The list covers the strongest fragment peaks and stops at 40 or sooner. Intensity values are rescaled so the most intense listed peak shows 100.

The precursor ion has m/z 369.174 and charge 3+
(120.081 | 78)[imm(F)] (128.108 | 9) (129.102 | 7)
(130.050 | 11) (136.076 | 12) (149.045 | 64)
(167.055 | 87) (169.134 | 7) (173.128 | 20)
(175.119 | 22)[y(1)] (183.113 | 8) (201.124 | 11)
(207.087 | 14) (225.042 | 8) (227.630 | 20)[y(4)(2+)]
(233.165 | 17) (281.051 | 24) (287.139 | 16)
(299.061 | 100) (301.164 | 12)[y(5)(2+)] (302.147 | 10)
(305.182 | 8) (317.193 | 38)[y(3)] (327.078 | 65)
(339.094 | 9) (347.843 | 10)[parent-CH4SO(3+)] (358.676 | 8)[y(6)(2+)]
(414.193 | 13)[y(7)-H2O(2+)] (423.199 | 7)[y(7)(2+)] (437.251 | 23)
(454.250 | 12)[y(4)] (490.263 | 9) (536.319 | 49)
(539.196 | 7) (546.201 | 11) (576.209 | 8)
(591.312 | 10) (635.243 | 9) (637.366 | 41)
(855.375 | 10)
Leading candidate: M(+15.99)LEDFHAAR - 99%
Mods: oxidation on M1
Chemical formula: C47H72N14O15S
Calculated mass: 1104.5022 Da
Intensity explained: 24%
Backbone bonds with an ion: 6 of 8
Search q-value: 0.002
Order taken from the database: M1-L2

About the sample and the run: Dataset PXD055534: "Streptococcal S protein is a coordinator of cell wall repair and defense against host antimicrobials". Sample species: Streptococcus pneumoniae D39. Peptides were produced with trypsin as the protease. The mass spectrometer was Orbitrap Exploris 480.